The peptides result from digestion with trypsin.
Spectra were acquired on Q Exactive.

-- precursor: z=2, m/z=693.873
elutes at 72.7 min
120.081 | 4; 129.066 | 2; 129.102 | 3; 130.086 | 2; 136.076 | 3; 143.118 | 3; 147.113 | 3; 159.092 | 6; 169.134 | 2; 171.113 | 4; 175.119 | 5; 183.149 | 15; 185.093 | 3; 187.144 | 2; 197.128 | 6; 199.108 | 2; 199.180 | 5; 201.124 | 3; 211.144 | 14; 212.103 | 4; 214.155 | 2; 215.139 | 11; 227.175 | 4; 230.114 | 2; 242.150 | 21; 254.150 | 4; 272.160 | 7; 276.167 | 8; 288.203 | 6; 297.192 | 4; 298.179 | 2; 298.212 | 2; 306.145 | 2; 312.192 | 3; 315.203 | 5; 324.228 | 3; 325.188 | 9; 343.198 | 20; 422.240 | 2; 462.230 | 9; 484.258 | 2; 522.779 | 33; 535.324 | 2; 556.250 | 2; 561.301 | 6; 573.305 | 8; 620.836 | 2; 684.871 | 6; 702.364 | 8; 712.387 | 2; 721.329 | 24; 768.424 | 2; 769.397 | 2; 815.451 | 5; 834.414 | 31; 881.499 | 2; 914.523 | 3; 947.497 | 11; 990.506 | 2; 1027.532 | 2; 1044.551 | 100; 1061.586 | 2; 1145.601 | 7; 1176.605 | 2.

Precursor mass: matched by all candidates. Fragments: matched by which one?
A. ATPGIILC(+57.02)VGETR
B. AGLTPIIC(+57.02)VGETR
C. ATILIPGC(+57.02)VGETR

Best fit: B

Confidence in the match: 99%
Peaks accounted for: 1044.551 -> y9, 522.779 -> y9^2, 834.414 -> y7, 721.329 -> y6, 242.150 -> b3, 343.198 -> b4, 183.149 -> internal PI-CO, 211.144 -> internal PI, 215.139 -> internal LT, 947.497 -> y8, 325.188 -> b4-H2O, 462.230 -> y4, 276.167 -> y2, 573.305 -> y10^2, 1145.601 -> y10, 272.160 -> internal GLT, 561.301 -> y5, 197.128 -> internal LT-H2O, 684.871 -> precursor-H2O^2, 175.119 -> y1, 315.203 -> a4, 199.180 -> internal II-CO, 227.175 -> internal II, 254.150 -> internal GLT-H2O, 171.113 -> internal GL, 324.228 -> internal PII, 143.118 -> internal GL-CO, 312.192 -> internal LTP, 199.108 -> internal TP, 422.240 -> b5-H2O, 187.144 -> internal LT-CO, 1027.532 -> y9-NH3, 214.155 -> a3, 620.836 -> y11-H2O^2, 484.258 -> internal PIIC(+57.02), 129.066 -> b2, 535.324 -> b6-H2O
Likely also present: NPDFVLPSEEIK/2 at m/z 694.36, with 147.113 -> y1, 212.103 -> b2, 702.364 -> y6, 815.451 -> y7, 914.523 -> y8, 1061.586 -> y9